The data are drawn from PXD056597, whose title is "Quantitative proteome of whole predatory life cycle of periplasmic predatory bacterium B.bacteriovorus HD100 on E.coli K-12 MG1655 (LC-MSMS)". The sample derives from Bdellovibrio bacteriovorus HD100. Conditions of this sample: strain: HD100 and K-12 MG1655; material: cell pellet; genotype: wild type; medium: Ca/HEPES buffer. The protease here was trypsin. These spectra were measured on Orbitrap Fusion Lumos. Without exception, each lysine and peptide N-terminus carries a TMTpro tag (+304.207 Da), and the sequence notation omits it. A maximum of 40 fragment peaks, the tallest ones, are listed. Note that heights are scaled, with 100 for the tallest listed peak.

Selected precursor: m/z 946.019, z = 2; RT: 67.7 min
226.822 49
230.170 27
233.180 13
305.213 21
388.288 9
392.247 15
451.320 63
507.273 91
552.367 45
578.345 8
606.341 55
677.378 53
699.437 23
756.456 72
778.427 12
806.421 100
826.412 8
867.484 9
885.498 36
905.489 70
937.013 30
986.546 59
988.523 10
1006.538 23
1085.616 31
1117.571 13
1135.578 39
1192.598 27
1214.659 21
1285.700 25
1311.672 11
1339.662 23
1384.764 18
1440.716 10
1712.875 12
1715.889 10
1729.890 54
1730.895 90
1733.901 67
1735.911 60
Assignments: 451.320 = y1 +K | 552.367 = y2 +T | 699.437 = y3 +F | 756.456 = y4 +G | 885.498 = y5 +E | 986.546 = y6 +T | 1085.616 = y7 +V | 1214.659 = y8 +E | 1285.700 = y9 +A | 1384.764 = y10 +V | 392.247 = b1 +S | 507.273 = b2 +D | 606.341 = b3 +V | 677.378 = b4 +A | 806.421 = b5 +E | 905.489 = b6 +V | 1006.538 = b7 +T | 1135.578 = b8 +E | 1192.598 = b9 +G | 1339.662 = b10 +F | 1440.716 = b11 +T | 867.484 = y5-H2O | 988.523 = b7-H2O | 1117.571 = b8-H2O | 578.345 = a3 | 778.427 = a5 | 1311.672 = a10 | 937.013 = p-H2O^2 | 305.213 = intact tag
Ranked matches:
1. SDVAEVTEGFTK - almost certain, 99%
Mods: only the fixed ones; Molecular formula: C71[13C]14H137N15[15N]4O28; Explained intensity: 72%; Bonds covered: 11 of 11; From protein: Adenylosuccinate lyase (purB, Q6MLQ8); Position in protein: 237-248; Measured neutral mass: 1890.023 Da; Residues whose order the peaks leave open: none